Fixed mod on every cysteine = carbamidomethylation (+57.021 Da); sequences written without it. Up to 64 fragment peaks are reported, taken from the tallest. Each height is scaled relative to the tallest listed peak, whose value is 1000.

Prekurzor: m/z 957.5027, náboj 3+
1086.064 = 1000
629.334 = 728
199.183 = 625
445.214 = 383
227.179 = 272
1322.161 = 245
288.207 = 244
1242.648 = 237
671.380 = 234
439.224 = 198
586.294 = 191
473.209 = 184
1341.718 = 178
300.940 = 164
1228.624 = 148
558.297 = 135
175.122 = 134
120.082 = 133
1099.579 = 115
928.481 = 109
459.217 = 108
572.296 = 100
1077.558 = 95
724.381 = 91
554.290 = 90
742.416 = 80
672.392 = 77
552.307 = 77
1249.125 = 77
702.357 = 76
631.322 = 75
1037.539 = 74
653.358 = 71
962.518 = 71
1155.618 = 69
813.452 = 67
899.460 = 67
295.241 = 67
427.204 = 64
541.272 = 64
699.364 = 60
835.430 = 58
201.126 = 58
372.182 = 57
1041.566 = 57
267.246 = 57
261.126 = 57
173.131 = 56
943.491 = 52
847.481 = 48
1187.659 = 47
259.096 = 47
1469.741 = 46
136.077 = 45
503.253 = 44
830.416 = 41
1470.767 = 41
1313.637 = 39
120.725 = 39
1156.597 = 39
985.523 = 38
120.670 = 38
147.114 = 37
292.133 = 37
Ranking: no confident match

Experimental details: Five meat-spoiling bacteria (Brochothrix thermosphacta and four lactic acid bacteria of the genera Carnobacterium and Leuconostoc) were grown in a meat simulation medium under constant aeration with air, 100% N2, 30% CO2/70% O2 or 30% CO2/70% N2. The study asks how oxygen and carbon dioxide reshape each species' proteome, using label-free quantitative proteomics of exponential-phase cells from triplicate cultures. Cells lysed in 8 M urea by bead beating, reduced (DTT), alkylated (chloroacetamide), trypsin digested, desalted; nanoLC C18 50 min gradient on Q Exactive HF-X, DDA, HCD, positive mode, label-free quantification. Protein cleavage by trypsin. Mass spectrometer: Q Exactive HF-X. Fragmentation method: HCD.